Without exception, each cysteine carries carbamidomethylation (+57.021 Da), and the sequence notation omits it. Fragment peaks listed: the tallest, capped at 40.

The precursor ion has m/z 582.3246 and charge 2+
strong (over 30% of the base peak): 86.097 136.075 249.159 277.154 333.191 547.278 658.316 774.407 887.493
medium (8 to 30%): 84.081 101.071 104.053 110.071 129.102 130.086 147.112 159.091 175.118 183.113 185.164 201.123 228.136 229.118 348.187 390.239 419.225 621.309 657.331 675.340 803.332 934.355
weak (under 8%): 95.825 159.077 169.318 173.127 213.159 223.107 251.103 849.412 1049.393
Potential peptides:
* YLIVQGAAGSGK | 99%
Molecular formula: C52H86N14O16; Theoretical neutral mass: 1162.6346 Da; Precursor error: +0.0 ppm; From protein: DNA 3'-5' helicase IV (BATR1942_14680, A0ABN3ZG60); Protein positions: 228-239; Neutral mass: 1162.635 Da
Peak assignments: 84.081 K-NH3 immonium; 86.097 L/I immonium; 101.071 Q immonium; 129.102 y1-H2O; 130.086 y1-NH3; 136.075 Y immonium; 147.112 y1; 185.164 int IV-CO; 213.159 int IV; 228.136 int VQ; 249.159 a2; 277.154 b2; 348.187 y4; 390.239 b3; 419.225 y5; 547.278 y7; 657.331 y8-H2O; 658.316 y8-NH3; 675.340 y8; 774.407 y9; 887.493 y10

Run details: This sample is of Bacillus atrophaeus ATCC 9372 origin. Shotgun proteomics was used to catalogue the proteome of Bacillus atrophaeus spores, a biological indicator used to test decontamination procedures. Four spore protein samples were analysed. The sample: strain: ATCC 9372; material: spores; extract: SDS-PAGE single band, trypsin digest. The protease here was trypsin. Instrument for these spectra: Q Exactive HF.